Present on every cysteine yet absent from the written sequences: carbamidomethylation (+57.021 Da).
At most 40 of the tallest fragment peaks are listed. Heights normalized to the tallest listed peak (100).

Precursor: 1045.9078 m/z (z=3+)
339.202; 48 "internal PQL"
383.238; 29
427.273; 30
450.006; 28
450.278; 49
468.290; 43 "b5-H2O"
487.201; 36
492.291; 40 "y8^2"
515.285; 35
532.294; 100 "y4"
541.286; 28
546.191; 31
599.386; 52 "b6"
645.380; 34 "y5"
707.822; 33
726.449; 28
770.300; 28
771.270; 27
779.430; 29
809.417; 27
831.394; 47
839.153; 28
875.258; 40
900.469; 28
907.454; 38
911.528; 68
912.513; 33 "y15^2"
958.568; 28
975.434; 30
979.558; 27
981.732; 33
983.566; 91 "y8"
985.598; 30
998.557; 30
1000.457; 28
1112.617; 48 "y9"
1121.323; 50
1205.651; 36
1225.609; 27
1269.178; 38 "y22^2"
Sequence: AISTILESISSLPHLYGQIEPQLLPIM(+15.99)R (0.60)
Neutral mass: 3134.702 Da

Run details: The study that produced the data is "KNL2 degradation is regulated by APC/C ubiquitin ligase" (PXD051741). Sample source (organism): Arabidopsis thaliana. Sample details: extract: IgG bead affinity purification, in-gel tryptic digest. Proteins were cut into peptides with trypsin. The peptides were measured on maXis.